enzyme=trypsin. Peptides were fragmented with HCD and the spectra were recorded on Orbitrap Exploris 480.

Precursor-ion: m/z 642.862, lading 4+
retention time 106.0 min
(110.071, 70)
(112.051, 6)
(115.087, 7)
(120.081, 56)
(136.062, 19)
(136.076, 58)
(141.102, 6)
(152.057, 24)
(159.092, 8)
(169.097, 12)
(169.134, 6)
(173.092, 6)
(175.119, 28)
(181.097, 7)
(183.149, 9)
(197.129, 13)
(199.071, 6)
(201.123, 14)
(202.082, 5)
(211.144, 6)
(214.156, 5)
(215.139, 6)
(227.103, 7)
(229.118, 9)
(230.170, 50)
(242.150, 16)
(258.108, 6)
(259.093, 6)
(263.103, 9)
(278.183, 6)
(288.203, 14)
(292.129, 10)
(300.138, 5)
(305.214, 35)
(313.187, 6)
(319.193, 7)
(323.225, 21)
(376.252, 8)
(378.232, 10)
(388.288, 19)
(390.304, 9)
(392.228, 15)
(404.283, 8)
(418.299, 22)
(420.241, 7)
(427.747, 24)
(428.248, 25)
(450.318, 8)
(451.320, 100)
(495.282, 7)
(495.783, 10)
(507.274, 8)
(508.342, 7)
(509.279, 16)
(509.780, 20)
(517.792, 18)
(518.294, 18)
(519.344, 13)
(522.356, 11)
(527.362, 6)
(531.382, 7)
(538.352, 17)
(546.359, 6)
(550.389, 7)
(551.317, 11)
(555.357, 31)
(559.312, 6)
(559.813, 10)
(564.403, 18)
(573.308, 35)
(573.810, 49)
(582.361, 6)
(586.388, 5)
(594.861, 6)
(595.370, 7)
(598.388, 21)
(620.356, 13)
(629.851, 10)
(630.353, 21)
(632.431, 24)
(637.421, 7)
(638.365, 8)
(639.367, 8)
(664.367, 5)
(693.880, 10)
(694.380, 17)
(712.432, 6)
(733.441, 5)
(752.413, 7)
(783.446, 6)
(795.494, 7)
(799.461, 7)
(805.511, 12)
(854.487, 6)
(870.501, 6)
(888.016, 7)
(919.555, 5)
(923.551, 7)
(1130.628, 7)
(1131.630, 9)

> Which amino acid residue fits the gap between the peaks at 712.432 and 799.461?
The match is serine (S): gap 87.029, residue mass 87.032.

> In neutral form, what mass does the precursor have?
Multiplying (m/z − 1.00728) by 4 gives a neutral mass of 2567.419 Da.

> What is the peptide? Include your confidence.
(+304.21)-IHPMAYQLQLQAASNFK(+304.21)
Confidence: firm
Lower-ranked matches: none found

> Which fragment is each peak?
451.320: y1, 598.388: y2, 712.432: y3, 799.461: y4, 870.501: y5, 418.299: b1, 555.357: b2, 278.183: b2^2+, 783.446: b4, 392.228: b4^2+, 854.487: b5, 427.747: b5^2+, 509.279: b6^2+, 573.308: b7^2+, 629.851: b8^2+, 693.880: b9^2+, 390.304: a1, 527.362: a2, 638.365: precursor-H2O^4+, 300.138: internal-PMA, 313.187: internal-LQA, 110.071: immonium H, 120.081: immonium F, 136.076: immonium Y, 305.214: whole tag, 428.248: b5^2+ isotope, 509.780: b6^2+ isotope, 573.810: b7^2+ isotope

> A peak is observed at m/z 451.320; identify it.
m/z 451.320 corresponds to y1, i.e. the last residue (K), charge 1+.

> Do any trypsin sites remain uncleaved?
Zero.

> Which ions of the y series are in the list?
y1, y2, y3, y4 and y5.

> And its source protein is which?
Casein kinase II subunit beta (CSNK2B, P67870), residues 192 to 208.